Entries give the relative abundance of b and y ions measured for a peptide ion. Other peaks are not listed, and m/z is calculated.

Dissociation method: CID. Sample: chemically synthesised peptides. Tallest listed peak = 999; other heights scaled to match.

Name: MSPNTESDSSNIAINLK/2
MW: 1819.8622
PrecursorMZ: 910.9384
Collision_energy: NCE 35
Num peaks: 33
260.197 4 y2
316.133 1 b3
374.240 73 y3
430.175 4 b4
480.280 1 y9^2+
487.324 43 y4
531.223 5 b5
558.361 112 y5
581.309 1 y11^2+
660.266 30 b6
671.445 20 y6
747.298 10 b7
753.376 3 y14^2+
785.488 27 y7
801.902 999 y15^2+
845.418 23 y16^2+
862.325 26 b8
872.520 38 y8
949.357 11 b9
959.552 66 y9
1036.389 8 b10
1074.579 55 y10
1150.432 12 b11
1161.611 181 y11
1263.516 64 b12
1290.654 56 y12
1334.553 25 b13
1391.701 28 y13
1447.637 68 b14
1505.744 7 y14
1561.680 12 b15
1602.797 8 y15
1674.764 8 b16

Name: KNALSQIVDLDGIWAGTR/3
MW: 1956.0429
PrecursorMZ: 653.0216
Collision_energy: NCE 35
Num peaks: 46
202.616 1 y4^2+
214.137 1 b4^2+
243.145 3 b2
276.167 93 y2
295.656 30 y5^2+
314.182 2 b3
321.682 4 b6^2+
333.188 403 y3
352.198 21 y6^2+
378.224 19 b7^2+
380.709 9 y7^2+
404.225 381 y4
427.266 61 b4
427.758 75 b8^2+
438.222 9 y8^2+
485.272 98 b9^2+
514.298 40 b5
541.814 149 b10^2+
552.278 28 y10^2+
590.305 999 y5
599.327 403 b11^2+
601.812 22 y11^2+
627.838 284 b12^2+
642.357 66 b6
658.354 3 y12^2+
684.380 345 b13^2+
703.389 65 y6
722.383 13 y13^2+
755.441 120 b7
760.410 275 y7
765.899 20 y14^2+
777.420 462 b14^2+
812.938 956 b15^2+
822.441 6 y15^2+
841.449 351 b16^2+
854.509 84 b8
875.437 188 y8
914.981 10 y17^2+
969.536 54 b9
988.521 12 y9
1082.620 20 b10
1103.548 57 y10
1197.647 12 b11
1202.616 13 y11
1254.669 47 b12
1367.753 14 b13

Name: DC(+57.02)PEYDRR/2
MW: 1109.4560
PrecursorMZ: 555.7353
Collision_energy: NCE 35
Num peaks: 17
175.119 25 y1
276.065 16 b2
305.159 8 y4^2+
331.220 182 y2
369.680 11 y5^2+
373.118 1 b3
418.206 52 y6^2+
446.247 3 y3
468.679 2 b7^2+
498.222 999 y7^2+
502.160 20 b4
609.310 13 y4
665.224 60 b5
738.353 2 y5
780.250 50 b6
835.406 8 y6
936.352 10 b7

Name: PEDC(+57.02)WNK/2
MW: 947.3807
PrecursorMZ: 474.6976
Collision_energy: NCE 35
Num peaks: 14
147.113 49 y1
227.103 234 b2
261.156 71 y2
304.136 14 y4^2+
342.130 228 b3
361.650 9 y5^2+
426.171 16 y6^2+
447.235 134 y3
502.160 83 b4
607.266 277 y4
688.240 119 b5
722.293 999 y5
802.282 152 b6
851.335 420 y6

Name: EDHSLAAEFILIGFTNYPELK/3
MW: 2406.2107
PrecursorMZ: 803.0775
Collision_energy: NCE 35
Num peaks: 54
245.077 3 b2
260.197 33 y2
325.181 1 y5^2+
327.148 1 b6^2+
382.136 3 b3
382.203 3 y6^2+
389.239 11 y3
427.188 1 b8^2+
469.168 3 b4
486.292 543 y4
500.722 35 b9^2+
506.261 17 y8^2+
534.772 16 y9^2+
557.264 164 b10^2+
582.252 19 b5
591.314 64 y10^2+
613.806 446 b11^2+
647.856 48 y11^2+
649.356 163 y5
653.289 21 b6
670.348 306 b12^2+
698.859 322 b13^2+
704.398 14 y12^2+
724.326 14 b7
763.398 244 y6
772.393 182 b14^2+
822.917 146 b15^2+
842.453 10 y14^2+
853.369 27 b8
864.446 178 y7
877.972 3 y15^2+
879.938 148 b16^2+
913.490 23 y16^2+
961.470 999 b17^2+
970.032 7 y17^2+
1000.437 42 b9
1009.997 33 b18^2+
1011.515 258 y8
1013.548 28 y18^2+
1068.536 485 y9
1074.518 106 b19^2+
1082.078 136 y19^2+
1113.521 78 b10
1139.591 4 y20^2+
1181.620 64 y10
1226.605 109 b11
1294.704 13 y11
1339.689 23 b12
1396.711 12 b13
1407.788 2 y12
1543.779 1 b14
1554.857 1 y13
1644.827 1 b15
1921.933 1 b17

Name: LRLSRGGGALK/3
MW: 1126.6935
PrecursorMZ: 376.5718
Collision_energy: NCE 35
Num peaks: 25
147.113 81 y1
166.121 1 y3^2+
192.142 1 b3^2+
194.631 1 y4^2+
223.142 2 y5^2+
251.653 3 y6^2+
260.197 7 y2
270.192 9 b2
313.708 28 b5^2+
329.703 1 y7^2+
331.234 4 y3
342.219 2 b6^2+
370.730 88 b7^2+
383.277 2 b3
388.255 2 y4
399.241 8 b8^2+
429.761 27 y9^2+
434.759 187 b9^2+
445.277 4 y5
470.309 4 b4
491.301 999 b10^2+
502.298 18 y6
507.812 3 y10^2+
745.432 1 y8
868.511 5 b9

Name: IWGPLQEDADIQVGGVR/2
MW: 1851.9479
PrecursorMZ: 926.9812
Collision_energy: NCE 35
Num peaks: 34
274.187 3 y2
300.171 15 b2
331.209 21 y3
357.192 22 b3
388.230 184 y4
454.245 11 b4
487.299 140 y5
567.329 32 b5
615.357 295 y6
643.820 15 y12^2+
695.388 67 b6
728.441 187 y7
748.889 368 y14^2+
777.400 999 y15^2+
824.430 96 b7
843.468 159 y8
870.439 195 y16^2+
914.505 152 y9
939.457 62 b8
1010.494 29 b9
1029.532 263 y10
1125.521 95 b10
1158.575 377 y11
1238.605 116 b11
1286.634 136 y12
1366.664 52 b12
1399.718 21 y13
1465.732 83 b13
1496.770 61 y14
1522.754 13 b14
1553.792 118 y15
1579.775 5 b15
1678.844 14 b16
1739.871 2 y16

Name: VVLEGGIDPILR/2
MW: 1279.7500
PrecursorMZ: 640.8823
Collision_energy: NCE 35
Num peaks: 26
199.144 83 b2
288.203 34 y2
312.228 112 b3
363.729 2 y6^2+
392.240 1 y7^2+
401.287 7 y3
420.751 8 y8^2+
441.271 178 b4
485.272 21 y9^2+
498.292 469 b5
498.340 469 y4
541.814 893 y10^2+
555.314 93 b6
591.348 46 y11^2+
613.367 646 y5
668.398 221 b7
726.451 162 y6
783.425 537 b8
783.472 537 y7
840.494 999 y8
880.477 5 b9
969.536 432 y9
993.562 38 b10
1082.620 309 y10
1106.646 53 b11
1181.689 4 y11